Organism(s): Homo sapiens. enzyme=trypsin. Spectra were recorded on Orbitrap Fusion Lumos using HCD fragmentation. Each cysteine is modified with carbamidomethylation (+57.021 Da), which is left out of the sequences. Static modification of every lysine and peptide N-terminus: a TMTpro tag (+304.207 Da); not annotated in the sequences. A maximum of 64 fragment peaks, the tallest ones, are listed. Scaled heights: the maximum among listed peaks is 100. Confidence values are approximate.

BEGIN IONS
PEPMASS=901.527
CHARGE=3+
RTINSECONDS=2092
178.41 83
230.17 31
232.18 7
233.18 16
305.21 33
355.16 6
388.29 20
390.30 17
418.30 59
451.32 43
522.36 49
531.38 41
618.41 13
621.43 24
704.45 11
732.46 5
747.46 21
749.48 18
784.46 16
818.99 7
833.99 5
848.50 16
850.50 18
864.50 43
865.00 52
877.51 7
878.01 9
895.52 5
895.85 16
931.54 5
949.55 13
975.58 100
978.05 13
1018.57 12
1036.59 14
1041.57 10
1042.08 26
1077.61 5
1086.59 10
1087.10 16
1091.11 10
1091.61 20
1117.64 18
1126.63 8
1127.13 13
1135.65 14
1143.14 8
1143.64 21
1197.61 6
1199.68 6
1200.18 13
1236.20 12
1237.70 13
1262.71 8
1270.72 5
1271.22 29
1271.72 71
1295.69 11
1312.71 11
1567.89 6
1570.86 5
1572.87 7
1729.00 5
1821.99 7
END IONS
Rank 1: LISETTSVCKPEQVAK
Estimated confidence: confident
Molecular formula: C100[13C]21H207N23[15N]6O36S
Theoretical neutral mass: 2701.5506 Da
Intensity explained: 66%
Backbone bonds with an ion: 14 of 15
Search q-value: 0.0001
Measured neutral mass: 2701.559 Da
Ion assignments: 305.21 -> tag ion, 355.16 -> int(PEQ), 390.30 -> a(1), 418.30 -> b(1), 451.32 -> y(1), 522.36 -> y(2), 531.38 -> b(2), 618.41 -> b(3), 621.43 -> y(3), 704.45 -> y(7)^2+, 732.46 -> y(4)-NH3, 747.46 -> b(4), 749.48 -> y(4), 784.46 -> y(8)^2+, 833.99 -> y(9)^2+, 848.50 -> b(5), 864.50 -> b(10)^2+, 865.00 -> b(10)^2+ 13C, 877.51 -> y(10)^2+, 878.01 -> y(10)^2+ 13C, 895.52 -> parent-H2O^3+, 895.85 -> parent-NH3^3+, 931.54 -> b(6)-H2O, 949.55 -> b(6), 975.58 -> y(6), 1018.57 -> b(7)-H2O, 1036.59 -> b(7), 1041.57 -> b(13)^2+, 1086.59 -> y(14)^2+, 1087.10 -> y(14)^2+ 13C, 1091.11 -> b(14)^2+, 1091.61 -> b(14)^2+ 13C, 1117.64 -> b(8)-H2O, 1126.63 -> b(15)^2+, 1127.13 -> b(15)^2+ 13C, 1135.65 -> b(8), 1143.14 -> y(15)^2+, 1143.64 -> y(15)^2+ 13C, 1295.69 -> b(9)